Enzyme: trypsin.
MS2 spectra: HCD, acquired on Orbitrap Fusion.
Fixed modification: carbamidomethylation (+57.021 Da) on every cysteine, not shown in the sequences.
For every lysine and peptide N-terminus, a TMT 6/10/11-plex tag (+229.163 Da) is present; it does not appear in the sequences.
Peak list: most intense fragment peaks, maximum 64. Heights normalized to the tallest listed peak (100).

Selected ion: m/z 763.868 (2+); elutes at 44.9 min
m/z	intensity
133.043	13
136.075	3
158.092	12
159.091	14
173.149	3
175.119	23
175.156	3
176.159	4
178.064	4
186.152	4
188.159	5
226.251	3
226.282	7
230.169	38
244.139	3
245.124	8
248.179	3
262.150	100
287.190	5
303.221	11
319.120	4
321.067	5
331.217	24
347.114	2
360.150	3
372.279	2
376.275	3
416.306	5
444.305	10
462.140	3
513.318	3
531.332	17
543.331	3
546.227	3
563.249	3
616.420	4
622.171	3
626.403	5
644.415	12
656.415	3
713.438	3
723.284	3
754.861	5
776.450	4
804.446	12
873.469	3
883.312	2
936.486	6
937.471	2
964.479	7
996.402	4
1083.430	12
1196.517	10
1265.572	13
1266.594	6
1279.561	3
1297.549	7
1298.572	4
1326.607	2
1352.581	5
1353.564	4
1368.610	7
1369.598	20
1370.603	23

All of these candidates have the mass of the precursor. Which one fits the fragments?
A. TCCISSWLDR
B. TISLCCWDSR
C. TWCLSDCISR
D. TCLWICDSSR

B, sequence TISLCCWDSR.

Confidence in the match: very strong, 99%
Peak assignments: 133.04 [imm(C(cam))]; 158.09 [y1-NH3]; 159.09 [imm(W)]; 175.12 [y1]; 230.17 [cleaved tag]; 244.14 [y2-H2O]; 245.12 [y2-NH3]; 262.15 [y2]; 303.22 [a1]; 319.12 [int(CW-CO)]; 321.07 [int(CC)]; 331.22 [b1]; 347.11 [int(CW)]; 360.15 [y3-NH3]; 416.31 [a2]; 444.31 [b2]; 462.14 [int(CWD)]; 513.32 [b3-H2O]; 531.33 [b3]; 546.23 [y4-NH3]; 563.25 [y4]; 616.42 [a4]; 622.17 [int(CCWD)]; 626.40 [b4-H2O]; 644.42 [b4]; 723.28 [y5]; 754.86 [p-H2O(2+)]; 776.45 [a5]; 804.45 [b5]; 883.31 [y6]; 936.49 [a6]; 964.48 [b6]; 996.40 [y7]; 1083.43 [y8]; 1196.52 [y9]; 1265.57 [b8]